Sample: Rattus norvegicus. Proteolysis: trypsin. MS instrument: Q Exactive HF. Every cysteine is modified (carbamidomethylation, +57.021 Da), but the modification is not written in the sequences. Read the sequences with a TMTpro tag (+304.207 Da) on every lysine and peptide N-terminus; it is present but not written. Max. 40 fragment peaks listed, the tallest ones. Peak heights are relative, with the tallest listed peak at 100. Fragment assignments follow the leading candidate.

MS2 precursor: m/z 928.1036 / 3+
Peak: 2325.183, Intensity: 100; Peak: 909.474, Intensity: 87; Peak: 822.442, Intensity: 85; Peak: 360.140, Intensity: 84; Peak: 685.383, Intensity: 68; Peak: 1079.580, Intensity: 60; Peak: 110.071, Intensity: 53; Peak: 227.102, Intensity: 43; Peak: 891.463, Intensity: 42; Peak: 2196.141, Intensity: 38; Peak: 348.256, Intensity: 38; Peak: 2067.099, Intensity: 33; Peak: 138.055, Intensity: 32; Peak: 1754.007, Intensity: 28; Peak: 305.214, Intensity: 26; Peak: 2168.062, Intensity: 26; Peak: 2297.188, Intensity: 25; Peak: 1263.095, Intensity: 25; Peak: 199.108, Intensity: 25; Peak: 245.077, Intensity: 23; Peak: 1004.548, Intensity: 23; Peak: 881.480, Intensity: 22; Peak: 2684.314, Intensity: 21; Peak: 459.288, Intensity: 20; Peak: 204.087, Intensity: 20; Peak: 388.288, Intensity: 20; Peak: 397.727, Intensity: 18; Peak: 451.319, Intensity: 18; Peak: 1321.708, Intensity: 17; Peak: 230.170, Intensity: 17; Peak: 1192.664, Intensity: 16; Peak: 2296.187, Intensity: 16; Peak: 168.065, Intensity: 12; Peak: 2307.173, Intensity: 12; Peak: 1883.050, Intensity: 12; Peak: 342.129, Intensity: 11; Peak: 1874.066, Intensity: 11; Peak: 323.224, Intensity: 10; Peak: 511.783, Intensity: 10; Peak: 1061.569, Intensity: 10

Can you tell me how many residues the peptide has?
Residues: 19.

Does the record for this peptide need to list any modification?
Modified: yes (phosphorylation on S13).

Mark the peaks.
360.140,y3
459.288,b2
685.383,b4
822.442,b5
909.474,b6
511.783,b7++
1079.580,b8
1192.664,b9
1321.708,b10
1754.007,b11
1883.050,b12
245.077,y2-H2O
342.129,y3-H2O
891.463,b6-H2O
1004.548,b7-H2O
1061.569,b8-H2O
2067.099,b14-H3PO4
2196.141,b15-H3PO4
2325.183,b16-H3PO4
881.480,a6
199.108,internal PE-CO
227.102,internal PE
110.071,immonium H
305.214,tag ion

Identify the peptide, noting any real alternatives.
PGPEHSLGLEKES[+79.9663]DEEPED (98%)

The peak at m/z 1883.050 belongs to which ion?
What appears at m/z 1883.050 is b12, namely the first 12 residues (PGPEHSLGLEKE), charge 1+.

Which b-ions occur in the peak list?
b2, b4, b5, b6, b7, b8, b9, b10, b11 and b12.

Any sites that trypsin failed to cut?
The chain stayed uncut after K11, which makes 1.

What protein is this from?
DIS3-like exonuclease 2 (Dis3l2, A0A0G2K6W6), residues 872 to 890.